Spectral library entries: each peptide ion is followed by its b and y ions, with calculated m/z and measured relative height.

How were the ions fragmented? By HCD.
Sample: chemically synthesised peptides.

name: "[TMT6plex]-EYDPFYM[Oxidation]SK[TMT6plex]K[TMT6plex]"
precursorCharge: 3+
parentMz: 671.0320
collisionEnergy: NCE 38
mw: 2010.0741
masses: [359.2128,367.2704,376.2757,410.7865,484.3042,522.2761,565.8358,637.3031,687.8964,733.5336,734.3558,820.5657,881.4243,1044.4875]
heights: [0.300,0.200,0.160,0.100,0.010,0.100,0.020,1.000,0.130,0.020,0.030,0.040,0.060,0.020]
ion: ["b1","y2^2+","y1","y3^2+","y4^2+","b2","y5^2+","b3","y7^2+","y2","b4","y3","b5","b6"]

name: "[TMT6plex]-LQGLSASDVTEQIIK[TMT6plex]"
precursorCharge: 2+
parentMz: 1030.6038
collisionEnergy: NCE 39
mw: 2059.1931
masses: [343.2543,376.2757,471.3128,489.3598,528.3343,602.4438,641.4184,728.4504,730.5024,799.4875,859.5450,886.5195,960.5927,1001.5465,1059.6611,1100.6149,1201.6626,1332.7572,1458.7638]
heights: [0.590,1.000,0.400,0.390,0.290,0.140,0.270,0.160,0.130,0.090,0.040,0.050,0.050,0.190,0.040,0.040,0.030,0.080,0.020]
ion: ["b1","y1","b2","y2","b3","y3","b4","b5","y4","b6","y5","b7","y6","b8","y7","b9","b10","y10","b12"]

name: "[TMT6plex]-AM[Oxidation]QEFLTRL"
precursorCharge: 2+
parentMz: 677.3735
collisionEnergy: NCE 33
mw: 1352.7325
masses: [132.1019,288.2030,301.2073,389.2507,448.2427,502.3347,576.3013,611.8262,649.4032,705.3439,778.4457,852.4123,906.5043,965.4964,1053.5398,1066.5441]
heights: [0.067,0.167,0.700,0.167,0.200,0.133,0.133,0.767,1.000,0.667,0.200,0.533,0.233,0.300,0.133,0.133]
ion: ["y1","y2","b1","y3","b2","y4","b3","b8^2+","y5","b4","y6","b5","y7","b6","y8","b7"]

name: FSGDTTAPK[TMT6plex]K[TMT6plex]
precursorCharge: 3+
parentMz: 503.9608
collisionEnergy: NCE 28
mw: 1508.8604
masses: [235.1077,376.2757,407.1561,415.7968,451.3154,501.8392,508.2038,552.3631,609.8765,638.3873,680.2886,681.9033]
heights: [0.210,0.040,0.100,0.840,0.370,0.530,0.050,0.440,0.180,1.000,0.020,0.540]
ion: ["b2","y1","b4","y3^2+","y4^2+","y5^2+","b5","y6^2+","y7^2+","y8^2+","b7","y9^2+"]